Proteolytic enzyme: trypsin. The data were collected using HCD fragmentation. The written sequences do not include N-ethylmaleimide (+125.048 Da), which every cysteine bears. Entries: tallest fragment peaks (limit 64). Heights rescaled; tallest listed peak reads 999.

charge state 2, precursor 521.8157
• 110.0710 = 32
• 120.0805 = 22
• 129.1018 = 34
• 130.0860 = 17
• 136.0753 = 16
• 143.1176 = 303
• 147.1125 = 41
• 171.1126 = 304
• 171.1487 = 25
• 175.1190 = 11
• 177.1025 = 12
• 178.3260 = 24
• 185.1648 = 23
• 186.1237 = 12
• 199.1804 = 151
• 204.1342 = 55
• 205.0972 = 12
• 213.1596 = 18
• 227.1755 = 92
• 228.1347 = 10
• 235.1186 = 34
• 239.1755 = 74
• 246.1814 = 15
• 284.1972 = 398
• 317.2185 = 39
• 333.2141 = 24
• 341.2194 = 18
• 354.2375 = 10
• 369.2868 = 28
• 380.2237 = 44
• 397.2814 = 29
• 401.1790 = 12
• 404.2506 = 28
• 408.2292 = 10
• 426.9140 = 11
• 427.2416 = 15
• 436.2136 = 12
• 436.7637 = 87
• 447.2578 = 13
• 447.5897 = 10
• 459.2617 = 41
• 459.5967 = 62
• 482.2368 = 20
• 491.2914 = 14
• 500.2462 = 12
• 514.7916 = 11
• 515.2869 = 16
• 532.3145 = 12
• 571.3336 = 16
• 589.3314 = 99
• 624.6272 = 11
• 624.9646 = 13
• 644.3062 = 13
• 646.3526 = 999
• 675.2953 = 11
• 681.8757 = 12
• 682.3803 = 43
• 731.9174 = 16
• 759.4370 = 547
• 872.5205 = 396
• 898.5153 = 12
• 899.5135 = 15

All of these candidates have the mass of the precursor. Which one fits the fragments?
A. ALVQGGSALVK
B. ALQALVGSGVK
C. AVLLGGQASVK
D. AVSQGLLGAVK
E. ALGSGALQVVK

Candidate C, AVLLGGQASVK. Ion types: b and y; matched: 5 for A, 3 for B, 14 for C, 6 for D and 2 for E.

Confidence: very strong, 99%
Annotation: y1-H2O+ at 129.1018 | y1-NH3+ at 130.0860 | a2+ at 143.1176 | y1+ at 147.1125 | b2+ at 171.1126 | int. VL-CO at 185.1648 | int. LL-CO at 199.1804 | int. VL at 213.1596 | int. LL at 227.1755 | int. LGG at 228.1347 | y2+ at 246.1814 | b3+ at 284.1972 | y3+ at 333.2141 | int. LLGG at 341.2194 | a4+ at 369.2868 | y8++ at 380.2237 | b4+ at 397.2814 | y4+ at 404.2506 | y9++ at 436.7637 | y5-NH3+ at 515.2869 | y5+ at 532.3145 | y6+ at 589.3314 | y7+ at 646.3526 | y8+ at 759.4370 | y9+ at 872.5205